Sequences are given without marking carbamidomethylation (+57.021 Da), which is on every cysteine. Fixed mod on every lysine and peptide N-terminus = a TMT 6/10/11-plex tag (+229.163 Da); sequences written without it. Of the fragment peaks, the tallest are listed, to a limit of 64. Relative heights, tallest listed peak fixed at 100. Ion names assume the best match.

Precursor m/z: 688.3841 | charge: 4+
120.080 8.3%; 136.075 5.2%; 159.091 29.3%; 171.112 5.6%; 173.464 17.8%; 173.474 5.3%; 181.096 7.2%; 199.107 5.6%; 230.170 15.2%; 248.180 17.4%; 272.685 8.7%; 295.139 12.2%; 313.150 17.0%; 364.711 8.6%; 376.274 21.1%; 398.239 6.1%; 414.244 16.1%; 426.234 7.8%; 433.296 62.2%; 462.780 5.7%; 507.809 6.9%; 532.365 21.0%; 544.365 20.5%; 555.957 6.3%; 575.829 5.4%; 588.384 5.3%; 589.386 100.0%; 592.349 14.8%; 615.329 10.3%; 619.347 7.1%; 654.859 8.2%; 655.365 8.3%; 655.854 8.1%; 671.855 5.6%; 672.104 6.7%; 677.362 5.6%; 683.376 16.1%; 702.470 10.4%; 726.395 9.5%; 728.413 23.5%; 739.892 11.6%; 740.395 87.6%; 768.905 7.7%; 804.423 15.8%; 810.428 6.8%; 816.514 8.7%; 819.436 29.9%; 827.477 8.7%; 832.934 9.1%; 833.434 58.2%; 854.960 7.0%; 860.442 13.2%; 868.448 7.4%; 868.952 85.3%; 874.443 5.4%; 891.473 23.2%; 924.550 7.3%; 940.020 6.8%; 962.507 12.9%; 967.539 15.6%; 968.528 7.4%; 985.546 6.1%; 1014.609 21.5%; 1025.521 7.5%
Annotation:
mz,ion
136.075,imm(Y)
159.091,imm(W)
171.112,IG internal
181.096,PT-H2O internal
199.107,PT internal
230.170,whole tag
295.139,PTN-H2O internal
313.150,PTN internal
376.274,y1+
426.234,PTNI internal
433.296,y2+
462.780,b4++
507.809,y8++
532.365,y3+
575.829,b6++
589.386,y4+
619.347,b7++
654.859,b8++
655.365,b8++ iso1
683.376,b9++
702.470,y5+
740.395,b10++
816.514,y6+
833.434,b11++
860.442,b12-NH3++
868.952,b12++
924.550,b4+
1014.609,y8+
Sequence: SSKYPESAGNWAPTNIGVGK
Confidence: confident
Runners-up: none
Modifications: only the fixed ones
Chemical formula: C115[13C]12H199N28[15N]3O36
Calculated mass: 2749.5008 Da
Matched intensity: 63%
Bonds covered: 14 of 19
Protein match: Uncharacterized protein (CTHT_0009310, G0S0A3)
Residues: 343-362
Organism: Chaetomium thermophilum

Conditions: The specimen is from Thermochaetoides thermophila. The sample: strain: CGMCC 3.17990; material: mycelium; medium: CCM medium; time: 3 days growth; temperature: 30, 50 and 55 °C mixed in one TMT set; fraction: 18. The proteins underwent trypsin digestion. The peptide ions were fragmented by HCD; the mass spectrometer was Q Exactive Plus.